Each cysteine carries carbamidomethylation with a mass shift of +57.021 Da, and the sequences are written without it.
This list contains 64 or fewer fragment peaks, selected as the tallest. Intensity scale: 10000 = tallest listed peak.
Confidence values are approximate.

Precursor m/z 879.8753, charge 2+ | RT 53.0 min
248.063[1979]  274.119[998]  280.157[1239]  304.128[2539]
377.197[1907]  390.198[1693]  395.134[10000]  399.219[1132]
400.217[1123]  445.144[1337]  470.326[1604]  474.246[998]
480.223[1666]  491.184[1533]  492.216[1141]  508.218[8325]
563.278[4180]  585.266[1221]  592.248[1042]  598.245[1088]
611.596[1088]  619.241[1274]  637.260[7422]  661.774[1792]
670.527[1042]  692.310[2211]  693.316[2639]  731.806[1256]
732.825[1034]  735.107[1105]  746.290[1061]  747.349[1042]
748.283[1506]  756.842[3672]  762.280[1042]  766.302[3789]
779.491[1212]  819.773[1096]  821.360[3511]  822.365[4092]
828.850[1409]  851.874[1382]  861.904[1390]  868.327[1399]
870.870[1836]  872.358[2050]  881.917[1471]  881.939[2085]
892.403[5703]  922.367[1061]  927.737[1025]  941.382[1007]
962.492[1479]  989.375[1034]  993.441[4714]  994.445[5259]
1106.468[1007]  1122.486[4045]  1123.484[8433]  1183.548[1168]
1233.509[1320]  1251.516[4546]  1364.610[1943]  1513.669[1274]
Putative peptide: SCFLEETAEEWTEK
Probability correct: 0.99
Theoretical neutral mass: 1757.7454 Da
Share of listed intensity explained: 50%
Neutral mass: 1757.736 Da
Termini: one end was not made by the enzyme
Order not shown by the fragments: S1-F3, T12-K14
Annotation:
395.134 → b_3
508.218 → b_4
637.260 → b_5
892.403 → y_7
994.445 → y_8 iso1
993.441 → y_8
1251.516 → y_10
563.278 → y_4
1122.486 → y_9
766.302 → b_6
821.360 → y_6
1364.610 → y_11
377.197 → y_3
870.870 → parent-H2O^2
390.198 → int. FLE
480.223 → a_4
748.283 → b_6-H2O
1233.509 → y_10-H2O

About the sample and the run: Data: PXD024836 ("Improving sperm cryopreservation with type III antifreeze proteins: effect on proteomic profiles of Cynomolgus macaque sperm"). The sample: organism: Macaca fascicularis; material: sperm. The proteins had been digested by trypsin. Spectra were acquired on timsTOF Pro.